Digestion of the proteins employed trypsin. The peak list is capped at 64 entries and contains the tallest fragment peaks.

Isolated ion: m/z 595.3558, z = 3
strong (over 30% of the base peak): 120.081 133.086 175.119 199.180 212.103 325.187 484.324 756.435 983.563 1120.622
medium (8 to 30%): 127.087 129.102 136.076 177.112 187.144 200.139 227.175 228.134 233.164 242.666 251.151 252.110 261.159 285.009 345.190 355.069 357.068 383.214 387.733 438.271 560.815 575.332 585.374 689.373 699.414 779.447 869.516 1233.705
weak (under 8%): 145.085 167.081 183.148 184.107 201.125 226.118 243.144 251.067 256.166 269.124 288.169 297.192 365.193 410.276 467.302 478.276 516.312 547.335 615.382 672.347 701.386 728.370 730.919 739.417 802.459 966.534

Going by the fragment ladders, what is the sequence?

The precursor ion at m/z 595.3558 carries charge 3+, so its neutral mass is 1783.046 Da.

y series read C-terminus first; origin at water plus a proton (19.018):
y1 175.119: +156.101 = R
y 484.324: +309.205 = an unresolved gap
y 585.374: +101.050 = T
y 699.414: +114.040 = N
y 756.435: +57.021 = G
y 869.516: +113.081 = L/I
y 983.563: +114.047 = N
y 1120.622: +137.059 = H
y 1233.705: +113.083 = L/I
Whole peptide (MH+) minus the last y ion: 550.35 = an unresolved gap

b series read N-terminus first; origin at a proton (1.007):
b2 227.175: +226.168 = maybe L/I + L/I
b4 438.271: +211.096 = a gap (could be N + P, in either order)

The complement of y 1233.705 lies 113.08 from b 438.271: L/I

Reading, N- to C-terminus: [226.168 Da][211.096 Da]LLHNLGNT[309.205 Da]R (unresolved stretches are given as masses). Any L could be I.

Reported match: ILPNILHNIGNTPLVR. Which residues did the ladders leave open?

- IL: calculated 226.168, observed 226.168
- PN: calculated 211.096, observed 211.096
- PLV: calculated 309.205, observed 309.205
The whole peptide comes to 1783.047 Da, against 1783.046 measured.

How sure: confident
Peaks accounted for:
175.119 → y(1)
484.324 → y(4)
242.666 → y(4)++
585.374 → y(5)
699.414 → y(6)
756.435 → y(7)
869.516 → y(8)
983.563 → y(9)
1120.622 → y(10)
560.815 → y(10)++
1233.705 → y(11)
730.919 → y(13)++
779.447 → y(14)++
227.175 → b(2)
438.271 → b(4)
467.302 → y(4)-NH3
739.417 → y(7)-NH3
966.534 → y(9)-NH3
199.180 → a(2)
410.276 → a(4)
184.107 → int PN-CO
200.139 → int NI-CO
212.103 → int PN
228.134 → int NI
251.151 → int LH
252.110 → int HN
325.187 → int LPN
365.193 → int LHN
478.276 → int NILH
575.332 → int PNILH
689.373 → int PNILHN